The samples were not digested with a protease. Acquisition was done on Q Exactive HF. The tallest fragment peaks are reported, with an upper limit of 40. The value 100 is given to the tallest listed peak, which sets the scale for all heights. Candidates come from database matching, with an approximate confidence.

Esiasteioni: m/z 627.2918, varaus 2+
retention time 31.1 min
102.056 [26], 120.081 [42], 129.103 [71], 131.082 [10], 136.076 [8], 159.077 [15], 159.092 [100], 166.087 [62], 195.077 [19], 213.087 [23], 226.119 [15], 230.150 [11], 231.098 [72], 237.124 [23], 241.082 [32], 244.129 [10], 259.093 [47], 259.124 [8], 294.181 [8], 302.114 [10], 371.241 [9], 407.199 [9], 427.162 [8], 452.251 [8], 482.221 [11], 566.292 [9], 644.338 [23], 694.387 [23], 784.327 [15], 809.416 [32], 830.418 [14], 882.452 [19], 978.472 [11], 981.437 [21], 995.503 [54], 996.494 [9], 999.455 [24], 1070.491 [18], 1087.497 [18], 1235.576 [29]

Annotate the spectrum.
- a1, 102.056
- immonium F, 120.081
- internal SA-CO, 131.082
- internal SA, 159.077
- immonium W, 159.092
- y1, 166.087
- a2, 231.098
- y2, 237.124
- b2-H2O, 241.082
- internal DK, 244.129
- b2, 259.093
- internal WD, 302.114
- internal KNK, 371.241
- b3-H2O, 427.162
- y4, 452.251
- y5, 566.292
- y6, 694.387
- b6-H2O, 784.327
- y7, 809.416
- y8-NH3, 978.472
- y8, 995.503
- b8-H2O, 999.455
- b9-H2O, 1070.491

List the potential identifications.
{"EEWDKNKSAF": 0.99}